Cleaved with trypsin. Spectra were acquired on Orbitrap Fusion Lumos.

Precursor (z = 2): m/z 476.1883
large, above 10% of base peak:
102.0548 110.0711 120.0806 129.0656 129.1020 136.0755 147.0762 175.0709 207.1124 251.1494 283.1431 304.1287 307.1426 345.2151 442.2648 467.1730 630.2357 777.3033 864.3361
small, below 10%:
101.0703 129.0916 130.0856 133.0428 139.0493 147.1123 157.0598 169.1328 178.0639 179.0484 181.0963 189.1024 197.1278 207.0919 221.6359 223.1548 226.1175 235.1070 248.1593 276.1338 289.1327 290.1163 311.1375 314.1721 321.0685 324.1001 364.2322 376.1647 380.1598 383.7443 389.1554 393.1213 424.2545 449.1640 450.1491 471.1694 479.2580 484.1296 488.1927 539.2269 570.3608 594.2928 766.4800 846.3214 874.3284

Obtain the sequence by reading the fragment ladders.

The 2+ precursor ion, m/z 476.1883, has neutral mass 950.362 Da.

The y series goes from the C-terminus, and its starting value is water plus a proton (19.018):
y1 147.1123: +128.0945 = K
y2 307.1426: +160.0303 = C(+57.02)
y3 467.1730: +160.0304 = C(+57.02)
y4 630.2357: +163.0627 = Y
y5 777.3033: +147.0676 = F
y6 864.3361: +87.0328 = S
From: last y ion; to: whole peptide (MH+); difference: 87.03 = S

The peptide in the match is SSFYC[Carbamidomethyl]C[Carbamidomethyl]K, at 950.363 Da by calculation.

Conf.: 99%
Ion assignments: 147.1123 -> y1 | 307.1426 -> y2 | 467.1730 -> y3 | 630.2357 -> y4 | 777.3033 -> y5 | 389.1554 -> y5^2 | 864.3361 -> y6 | 175.0709 -> b2 | 129.1020 -> y1-H2O | 130.0856 -> y1-NH3 | 289.1327 -> y2-H2O | 290.1163 -> y2-NH3 | 449.1640 -> y3-H2O | 450.1491 -> y3-NH3 | 846.3214 -> y6-H2O | 157.0598 -> b2-H2O | 304.1287 -> b3-H2O | 147.0762 -> a2 | 207.1124 -> int(SF-CO) | 235.1070 -> int(SF) | 283.1431 -> int(FY-CO) | 311.1375 -> int(FY) | 321.0685 -> int(C[Carbamidomethyl]C[Carbamidomethyl]) | 324.1001 -> int(YC[Carbamidomethyl]) | 471.1694 -> int(FYC[Carbamidomethyl]) | 484.1296 -> int(YC[Carbamidomethyl]C[Carbamidomethyl]) | 120.0806 -> imm. F | 133.0428 -> imm. C(cam) | 136.0755 -> imm. Y